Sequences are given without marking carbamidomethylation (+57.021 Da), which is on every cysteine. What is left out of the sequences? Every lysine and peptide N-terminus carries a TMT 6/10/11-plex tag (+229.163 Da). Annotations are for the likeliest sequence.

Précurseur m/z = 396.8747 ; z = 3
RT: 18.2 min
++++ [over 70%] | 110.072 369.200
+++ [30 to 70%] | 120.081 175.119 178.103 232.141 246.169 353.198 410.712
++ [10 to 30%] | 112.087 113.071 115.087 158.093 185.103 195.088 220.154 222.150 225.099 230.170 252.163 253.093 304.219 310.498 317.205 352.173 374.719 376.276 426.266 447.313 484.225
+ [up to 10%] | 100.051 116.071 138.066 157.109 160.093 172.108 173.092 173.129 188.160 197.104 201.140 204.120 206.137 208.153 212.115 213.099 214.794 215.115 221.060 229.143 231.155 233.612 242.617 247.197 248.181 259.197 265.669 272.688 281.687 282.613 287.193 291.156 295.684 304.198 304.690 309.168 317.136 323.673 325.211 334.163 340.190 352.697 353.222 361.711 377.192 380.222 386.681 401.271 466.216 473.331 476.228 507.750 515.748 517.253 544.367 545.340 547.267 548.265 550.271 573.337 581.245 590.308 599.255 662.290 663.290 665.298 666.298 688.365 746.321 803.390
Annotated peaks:
110.072 imm(H)
112.087 imm(R-NH3)
120.081 imm(F)
157.109 y1-H2O
158.093 y1-NH3
175.119 y1
185.103 y3 2+
195.088 internal HG
215.115 y2-NH3
222.150 b2 2+
225.099 internal DH-CO
230.170 tag ion
232.141 y2
233.612 y4-H2O 2+
242.617 y4 2+
253.093 internal DH
259.197 a1
287.193 b1
295.684 b3 2+
352.173 y3-NH3
353.198 b4 2+
369.200 y3
410.712 b5 2+
426.266 b2-NH3
466.216 y4-H2O
484.225 y4
507.750 b7 2+
573.337 b3-NH3
581.245 y5-H2O
599.255 y5
688.365 b4-NH3
746.321 y6
803.390 b5-NH3
Likeliest peptide: GRFDDHGR 99%
Calculated mass: 1187.5999 Da | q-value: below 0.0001 | Taxon: Mus musculus

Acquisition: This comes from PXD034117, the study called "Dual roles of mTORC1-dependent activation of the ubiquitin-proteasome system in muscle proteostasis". Sample from Mus musculus. The sample: material: skeletal muscle. The digestion used trypsin. The experiment used Q Exactive HF as its mass spectrometer.